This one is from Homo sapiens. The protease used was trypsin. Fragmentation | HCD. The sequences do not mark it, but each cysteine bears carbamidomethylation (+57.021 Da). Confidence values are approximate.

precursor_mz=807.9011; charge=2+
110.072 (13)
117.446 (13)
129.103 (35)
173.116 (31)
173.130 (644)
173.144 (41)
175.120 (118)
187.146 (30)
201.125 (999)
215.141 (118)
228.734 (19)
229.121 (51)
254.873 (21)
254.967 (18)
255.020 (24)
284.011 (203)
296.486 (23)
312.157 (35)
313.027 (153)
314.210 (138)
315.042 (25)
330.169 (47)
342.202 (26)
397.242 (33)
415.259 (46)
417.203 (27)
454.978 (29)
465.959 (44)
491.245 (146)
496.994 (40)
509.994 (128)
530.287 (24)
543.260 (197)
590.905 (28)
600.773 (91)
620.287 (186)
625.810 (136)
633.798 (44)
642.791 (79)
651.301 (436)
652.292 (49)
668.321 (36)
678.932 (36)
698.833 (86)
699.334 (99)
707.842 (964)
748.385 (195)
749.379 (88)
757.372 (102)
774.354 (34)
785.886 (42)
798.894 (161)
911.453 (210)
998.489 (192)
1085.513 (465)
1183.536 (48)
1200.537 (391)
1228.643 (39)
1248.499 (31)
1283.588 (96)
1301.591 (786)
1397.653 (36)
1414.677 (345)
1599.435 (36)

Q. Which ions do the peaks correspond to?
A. 175.12 [y1+ +R] | 491.25 [y4+ +NAM] | 620.29 [y5+ +E] | 748.39 [y6+ +K] | 911.45 [y7+ +Y] | 998.49 [y8+ +S] | 1085.51 [y9+ +S] | 543.26 [y9++] | 1200.54 [y10+ +D] | 600.77 [y10++] | 1301.59 [y11+ +T] | 651.30 [y11++] | 1414.68 [y12+ +I] | 707.84 [y12++] | 757.37 [y13++ +V] | 201.13 [b2+ +TV] | 314.21 [b3+ +I] | 415.26 [b4+ +T] | 530.29 [b5+ +D] | 1283.59 [y11-H2O+] | 642.79 [y11-NH3++] | 1397.65 [y12-NH3+] | 698.83 [y12-H2O++] | 699.33 [y12-NH3++] | 173.13 [a2+] | 798.89 [p-H2O++] | 187.15 [internal-IT-CO] | 215.14 [internal-IT] | 312.16 [internal-ITD-H2O] | 330.17 [internal-ITD] | 417.20 [internal-ITDS]

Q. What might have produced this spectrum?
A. TVITDSSYKENAMR
Confidence: almost certain, 99%
Alternatives: none close

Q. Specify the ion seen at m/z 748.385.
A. That peak, m/z 748.385, is y6+: the last 6 residues (KENAMR), charge 1+.

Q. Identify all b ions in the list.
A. b2, b3, b4 and b5.

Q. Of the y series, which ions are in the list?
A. y1, y4, y5, y6, y7, y8, y9, y10, y11, y12 and y13.